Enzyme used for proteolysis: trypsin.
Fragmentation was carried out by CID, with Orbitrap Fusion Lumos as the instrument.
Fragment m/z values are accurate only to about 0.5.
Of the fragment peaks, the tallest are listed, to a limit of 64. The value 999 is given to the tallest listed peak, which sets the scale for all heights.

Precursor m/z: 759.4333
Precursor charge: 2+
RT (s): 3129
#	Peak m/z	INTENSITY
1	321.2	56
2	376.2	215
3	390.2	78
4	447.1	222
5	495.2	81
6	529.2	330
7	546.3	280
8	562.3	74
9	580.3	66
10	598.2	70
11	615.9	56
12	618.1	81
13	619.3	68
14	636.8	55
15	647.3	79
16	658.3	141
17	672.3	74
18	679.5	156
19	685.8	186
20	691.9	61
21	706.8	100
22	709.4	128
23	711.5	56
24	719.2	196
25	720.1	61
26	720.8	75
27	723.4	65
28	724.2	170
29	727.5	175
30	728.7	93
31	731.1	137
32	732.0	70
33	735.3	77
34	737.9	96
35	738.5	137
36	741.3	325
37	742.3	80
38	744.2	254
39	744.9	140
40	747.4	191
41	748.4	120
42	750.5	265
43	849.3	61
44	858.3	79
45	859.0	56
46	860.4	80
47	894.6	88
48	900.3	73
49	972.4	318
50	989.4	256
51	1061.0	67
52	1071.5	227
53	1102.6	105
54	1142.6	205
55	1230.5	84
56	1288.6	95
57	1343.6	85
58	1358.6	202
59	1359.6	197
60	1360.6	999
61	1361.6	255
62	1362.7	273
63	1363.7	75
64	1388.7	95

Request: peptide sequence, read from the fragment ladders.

Neutral precursor mass: 1516.852 Da, from m/z 759.4333 at charge 2+.

Series: y; read from: C-terminus; start: water plus a proton (19.018):
y ion 529.2: +510.2 = a stretch of undetermined residues
y ion 658.3: +129.1 = E
y ion 972.4: +314.1 = a gap that could be Q + W
y ion 1071.5: +99.1 = V
y ion 1142.6: +71.1 = A
Step from the last y ion to MH+: 375.3 = A with the terminal +304.21

Take a proton (1.007) as the start and read the b series from the N-terminus:
b1 376.2: +375.2 = A with the terminal +304.21
b2 447.1: +70.9 = A
b3 546.3: +99.2 = V
b ion 860.4: +314.1 = a gap that could be Q + W
b ion 989.4: +129.0 = E
b ion 1102.6: +113.2 = L/I
b ion 1230.5: +127.9 = Q
b ion 1343.6: +113.1 = L/I
Gap between the last b ion and the whole peptide (MH+, less water): 156.2 = R

Sequence with mass gaps: [+304.2071]-AAV[gap 314.1]ELQLR. Read L as L or I.

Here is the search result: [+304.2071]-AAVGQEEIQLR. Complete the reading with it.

314.1 = GQE (calculated 314.123)
The whole peptide comes to 1516.853 Da, against 1516.852 measured.

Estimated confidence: secure
Peak assignments: 376.2 is b1; 447.1 is b2; 529.2 is y4; 546.3 is b3; 658.3 is y5; 750.5 is precursor-H2O^2; 860.4 is b6; 972.4 is y8; 989.4 is b7; 1071.5 is y9; 1102.6 is b8; 1142.6 is y10; 1230.5 is b9; 1343.6 is b10